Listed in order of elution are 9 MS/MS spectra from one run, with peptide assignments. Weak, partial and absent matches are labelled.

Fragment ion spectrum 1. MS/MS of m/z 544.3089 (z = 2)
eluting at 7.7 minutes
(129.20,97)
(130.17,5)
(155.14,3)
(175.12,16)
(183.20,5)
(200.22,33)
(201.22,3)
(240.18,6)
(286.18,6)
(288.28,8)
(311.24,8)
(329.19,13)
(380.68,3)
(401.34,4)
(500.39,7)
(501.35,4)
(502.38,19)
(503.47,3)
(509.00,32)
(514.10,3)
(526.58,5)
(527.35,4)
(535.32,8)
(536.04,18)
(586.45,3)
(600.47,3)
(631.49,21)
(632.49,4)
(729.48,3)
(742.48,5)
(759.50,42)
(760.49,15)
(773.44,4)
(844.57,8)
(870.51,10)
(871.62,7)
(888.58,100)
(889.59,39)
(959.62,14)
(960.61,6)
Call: AKEQETILR [99%]
Mods: none
Calculated mass: 1086.6033 Da
Bond coverage: 8 of 8
Protein: Titin (TTN, Q8WZ42)
Precursor neutral mass: 1086.603 Da
Annotated peaks: 175.12 = y1 | 288.28 = y2 | 401.34 = y3 | 502.38 = y4 | 631.49 = y5 | 759.50 = y6 | 888.58 = y7 | 509.00 = y8^2 | 200.22 = b2 | 329.19 = b3 | 586.45 = b5 | 742.48 = y6-NH3 | 870.51 = y7-H2O | 183.20 = b2-NH3 | 311.24 = b3-H2O | 535.32 = precursor-H2O^2 | 503.47 = y4+i | 632.49 = y5+i | 760.49 = y6+i | 889.59 = y7+i

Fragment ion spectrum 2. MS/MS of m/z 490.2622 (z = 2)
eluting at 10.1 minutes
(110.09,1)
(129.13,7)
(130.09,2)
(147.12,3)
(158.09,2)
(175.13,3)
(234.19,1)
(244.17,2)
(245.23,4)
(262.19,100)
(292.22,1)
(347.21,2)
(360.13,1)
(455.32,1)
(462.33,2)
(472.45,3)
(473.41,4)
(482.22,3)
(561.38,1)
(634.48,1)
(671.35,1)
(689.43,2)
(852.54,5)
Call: KYPESLSR [98%]
Mods: none
Calculated mass: 978.5134 Da
Bond coverage: 2 of 7
Protein: AT-rich interactive domain-containing protein 5B (ARID5B, Q14865)
Precursor neutral mass: 978.510 Da
Annotated peaks: 175.13 = y1 | 262.19 = y2 | 245.23 = y2-NH3

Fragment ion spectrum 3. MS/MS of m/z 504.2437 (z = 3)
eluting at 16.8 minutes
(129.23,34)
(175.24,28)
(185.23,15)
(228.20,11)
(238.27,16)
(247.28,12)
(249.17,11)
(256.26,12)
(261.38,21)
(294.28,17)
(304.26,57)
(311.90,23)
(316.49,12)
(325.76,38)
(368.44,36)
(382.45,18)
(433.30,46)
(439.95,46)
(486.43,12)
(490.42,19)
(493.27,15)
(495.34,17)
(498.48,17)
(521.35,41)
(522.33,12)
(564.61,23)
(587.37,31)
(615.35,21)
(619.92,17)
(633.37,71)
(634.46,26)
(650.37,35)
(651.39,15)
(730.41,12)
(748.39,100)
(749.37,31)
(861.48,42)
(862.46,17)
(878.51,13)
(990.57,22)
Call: VGGC[Carbamidomethyl]FLNLMPQM[Oxidation]K [50%]; else VGGC[Carbamidomethyl]FLNLM[Oxidation]PQMK [10%]
Precursor neutral mass: 1509.709 Da
Annotated peaks, assuming the first: 294.28 = y2 | 650.37 = y5 | 325.76 = y5^2 | 382.45 = y6^2 | 990.57 = y8 | 521.35 = b5 | 261.38 = b5^2 | 748.39 = b7 | 861.48 = b8 | 633.37 = y5-NH3 | 730.41 = b7-H2O | 493.27 = a5 | 129.23 = a2 or y1-H2O | 498.48 = precursor-H2O^3 | 522.33 = b5+i | 634.46 = y5-NH3+i | 651.39 = y5+i | 749.37 = b7+i | 862.46 = b8+i

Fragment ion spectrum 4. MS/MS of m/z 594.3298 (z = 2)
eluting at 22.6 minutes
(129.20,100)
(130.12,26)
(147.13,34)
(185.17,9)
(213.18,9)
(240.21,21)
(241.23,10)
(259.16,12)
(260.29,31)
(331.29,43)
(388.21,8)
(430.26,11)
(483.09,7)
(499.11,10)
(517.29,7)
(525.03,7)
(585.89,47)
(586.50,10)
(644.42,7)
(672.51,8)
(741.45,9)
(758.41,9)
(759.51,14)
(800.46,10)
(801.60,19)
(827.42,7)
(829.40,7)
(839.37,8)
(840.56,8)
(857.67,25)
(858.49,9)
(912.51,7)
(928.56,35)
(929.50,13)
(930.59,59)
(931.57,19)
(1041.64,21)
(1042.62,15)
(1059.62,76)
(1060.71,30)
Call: KEEEELVALK [99%]
Mods: none
Calculated mass: 1186.6445 Da
Bond coverage: 8 of 9
Precursor neutral mass: 1186.645 Da
Annotated peaks: 147.13 = y1 | 260.29 = y2 | 331.29 = y3 | 430.26 = y4 | 672.51 = y6 | 801.60 = y7 | 930.59 = y8 | 1059.62 = y9 | 758.41 = b6 | 928.56 = b8 | 1041.64 = b9 | 129.20 = y1-H2O | 912.51 = y8-H2O | 240.21 = b2-H2O | 741.45 = b6-NH3 | 829.40 = a7 | 929.50 = b8+i | 931.57 = y8+i | 1060.71 = y9+i

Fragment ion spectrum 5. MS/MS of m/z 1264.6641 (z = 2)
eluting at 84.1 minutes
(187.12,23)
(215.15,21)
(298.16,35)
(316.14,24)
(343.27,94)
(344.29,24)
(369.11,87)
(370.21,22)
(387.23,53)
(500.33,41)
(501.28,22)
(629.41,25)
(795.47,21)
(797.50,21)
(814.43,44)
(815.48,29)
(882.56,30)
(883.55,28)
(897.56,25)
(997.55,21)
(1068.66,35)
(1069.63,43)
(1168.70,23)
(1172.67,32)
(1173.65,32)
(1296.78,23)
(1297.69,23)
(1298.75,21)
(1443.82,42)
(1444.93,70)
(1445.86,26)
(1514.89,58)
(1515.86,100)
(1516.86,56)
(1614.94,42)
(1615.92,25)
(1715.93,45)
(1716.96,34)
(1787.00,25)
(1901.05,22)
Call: DVTALENATVAFEVSVSHDTVPVK [90%]
Mods: none
Calculated mass: 2527.2806 Da
Bond coverage: 13 of 23
Protein: Titin (TTN, Q8WZ42)
Precursor neutral mass: 2527.314 Da
Annotated peaks: 343.27 = y3 | 795.47 = y7 | 882.56 = y8 | 1068.66 = y10 | 1296.78 = y12 | 1443.82 = y13 | 1514.89 = y14 | 215.15 = b2 | 316.14 = b3 | 387.23 = b4 | 500.33 = b5 | 629.41 = b6 | 814.43 = b8 | 298.16 = b3-H2O | 797.50 = b8-NH3 | 897.56 = b9-H2O | 997.55 = b10-NH3 | 1715.93 = b17-H2O | 187.12 = a2 | 815.48 = b8+i | 1297.69 = y12+i | 1716.96 = b17-H2O+i

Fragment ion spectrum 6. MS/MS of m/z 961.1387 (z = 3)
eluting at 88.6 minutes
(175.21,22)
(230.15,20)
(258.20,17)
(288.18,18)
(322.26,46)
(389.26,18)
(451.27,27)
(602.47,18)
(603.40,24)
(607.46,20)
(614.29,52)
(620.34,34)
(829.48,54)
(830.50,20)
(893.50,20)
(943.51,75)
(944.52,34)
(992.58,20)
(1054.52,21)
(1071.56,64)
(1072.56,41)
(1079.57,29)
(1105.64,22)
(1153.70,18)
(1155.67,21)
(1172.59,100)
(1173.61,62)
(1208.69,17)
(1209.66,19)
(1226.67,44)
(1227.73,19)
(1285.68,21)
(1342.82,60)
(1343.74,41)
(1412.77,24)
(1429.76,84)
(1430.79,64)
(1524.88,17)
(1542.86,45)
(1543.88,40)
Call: ASFTNVTETQFIISGLTQNSQYEFR [99%]
Mods: none
Calculated mass: 2880.3930 Da
Bond coverage: 15 of 24
Protein: Titin (TTN, Q8WZ42)
Precursor neutral mass: 2880.394 Da
Annotated peaks: 175.21 = y1 | 322.26 = y2 | 451.27 = y3 | 614.29 = y4 | 829.48 = y6 | 943.51 = y7 | 1071.56 = y8 | 1172.59 = y9 | 1285.68 = y10 | 1342.82 = y11 | 1429.76 = y12 | 1542.86 = y13 | 620.34 = b6 | 1079.57 = b10 | 1226.67 = b11 | 1054.52 = y8-NH3 | 1155.67 = y9-NH3 | 1412.77 = y12-NH3 | 288.18 = b3-H2O | 389.26 = b4-H2O | 603.40 = b6-NH3 | 1208.69 = b11-H2O | 1209.66 = b11-NH3 | 830.50 = y6+i | 944.52 = y7+i | 1072.56 = y8+i | 1173.61 = y9+i | 1227.73 = b11+i | 1343.74 = y11+i | 1430.79 = y12+i | 1543.88 = y13+i

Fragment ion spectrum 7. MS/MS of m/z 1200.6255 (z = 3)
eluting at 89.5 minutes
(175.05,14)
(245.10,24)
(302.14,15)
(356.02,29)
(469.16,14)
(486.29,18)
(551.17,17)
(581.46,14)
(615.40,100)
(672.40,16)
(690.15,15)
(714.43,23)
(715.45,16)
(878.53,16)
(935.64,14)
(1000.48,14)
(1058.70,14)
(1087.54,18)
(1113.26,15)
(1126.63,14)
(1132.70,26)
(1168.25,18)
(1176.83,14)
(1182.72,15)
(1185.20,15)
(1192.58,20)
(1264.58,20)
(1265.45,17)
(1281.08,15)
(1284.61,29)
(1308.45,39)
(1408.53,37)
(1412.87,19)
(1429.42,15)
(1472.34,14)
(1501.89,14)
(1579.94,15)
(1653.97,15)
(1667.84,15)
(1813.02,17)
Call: GDEIALDASISGSPYPTITWIKDENVIVPEEIK [90%]
Mods: none
Calculated mass: 3598.8294 Da
Bond coverage: 12 of 32
Protein: Titin (TTN, Q8WZ42)
Precursor neutral mass: 3598.855 Da
Annotated peaks: 615.40 = y5 | 714.43 = y6 | 1284.61 = y11 | 1412.87 = y12 | 1813.02 = y15 | 1192.58 = y20^2 | 1264.58 = y22^2 | 1308.45 = y23^2 | 1408.53 = y25^2 | 302.14 = b3 | 486.29 = b5 | 1281.08 = b24^2

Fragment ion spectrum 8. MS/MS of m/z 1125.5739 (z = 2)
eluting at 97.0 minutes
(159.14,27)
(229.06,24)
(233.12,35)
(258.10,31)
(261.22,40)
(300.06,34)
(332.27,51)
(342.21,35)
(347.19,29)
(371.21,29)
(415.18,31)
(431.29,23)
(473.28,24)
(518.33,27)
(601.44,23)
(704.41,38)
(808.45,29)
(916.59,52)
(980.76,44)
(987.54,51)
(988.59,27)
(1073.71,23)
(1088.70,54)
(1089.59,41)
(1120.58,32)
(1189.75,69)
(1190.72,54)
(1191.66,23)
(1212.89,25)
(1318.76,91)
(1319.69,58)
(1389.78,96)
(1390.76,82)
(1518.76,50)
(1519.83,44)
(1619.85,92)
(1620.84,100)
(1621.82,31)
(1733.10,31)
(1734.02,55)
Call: FLAWLTEAETTANVLQDATR [99%]
Mods: none
Calculated mass: 2249.1328 Da
Bond coverage: 12 of 19
Protein: Dystrophin (DMD, P11532)
Precursor neutral mass: 2249.133 Da
Annotated peaks: 347.19 = y3 | 916.59 = y8 | 987.54 = y9 | 1088.70 = y10 | 1189.75 = y11 | 1318.76 = y12 | 1389.78 = y13 | 1518.76 = y14 | 1619.85 = y15 | 1733.10 = y16 | 261.22 = b2 | 332.27 = b3 | 518.33 = b4 | 233.12 = a2 | 159.14 = imm W | 988.59 = y9+i | 1089.59 = y10+i | 1190.72 = y11+i | 1319.69 = y12+i | 1390.76 = y13+i | 1519.83 = y14+i | 1620.84 = y15+i

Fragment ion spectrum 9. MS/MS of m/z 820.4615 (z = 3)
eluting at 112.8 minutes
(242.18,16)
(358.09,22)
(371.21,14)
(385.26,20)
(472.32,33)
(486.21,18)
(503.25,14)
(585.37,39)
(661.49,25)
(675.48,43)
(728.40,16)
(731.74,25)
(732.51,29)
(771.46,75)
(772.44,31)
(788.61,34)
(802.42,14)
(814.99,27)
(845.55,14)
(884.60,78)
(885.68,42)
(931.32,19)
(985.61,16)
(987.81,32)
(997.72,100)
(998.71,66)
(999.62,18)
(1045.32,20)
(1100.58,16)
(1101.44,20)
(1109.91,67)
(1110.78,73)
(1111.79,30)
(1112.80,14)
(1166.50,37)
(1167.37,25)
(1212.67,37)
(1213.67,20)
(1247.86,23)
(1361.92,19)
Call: KLEDLEEQLNHLLLWLSPIR [99%]
Mods: none
Calculated mass: 2458.3584 Da
Bond coverage: 16 of 19
Protein: Dystrophin (DMD, P11532)
Precursor neutral mass: 2458.363 Da
Annotated peaks: 385.26 = y3 | 472.32 = y4 | 585.37 = y5 | 771.46 = y6 | 884.60 = y7 | 997.72 = y8 | 1110.78 = y9 | 1247.86 = y10 | 1361.92 = y11 | 802.42 = y13^2 | 931.32 = y15^2 | 987.81 = y16^2 | 1045.32 = y17^2 | 1109.91 = y18^2 | 1166.50 = y19^2 | 242.18 = b2 | 371.21 = b3 | 486.21 = b4 | 728.40 = b6 | 1212.67 = b10 | 675.48 = b11^2 | 731.74 = b12^2 | 788.61 = b13^2 | 1100.58 = y18-H2O^2 | 985.61 = b8 or b16-H2O^2 | 772.44 = y6+i | 885.68 = y7+i | 998.71 = y8+i | 1111.79 = y9+i | 1213.67 = b10+i

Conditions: This one is from Homo sapiens. Conditions of this sample: material: skeletal muscle biopsy; clinical group: healthy (no neuromuscular disorder); extract: whole tissue protein lysate, tryptic digest. Enzyme: trypsin. Precursors were fragmented using HCD; instrument: Orbitrap Fusion Lumos. Low-resolution MS/MS; allow 0.5 m/z on fragment masses.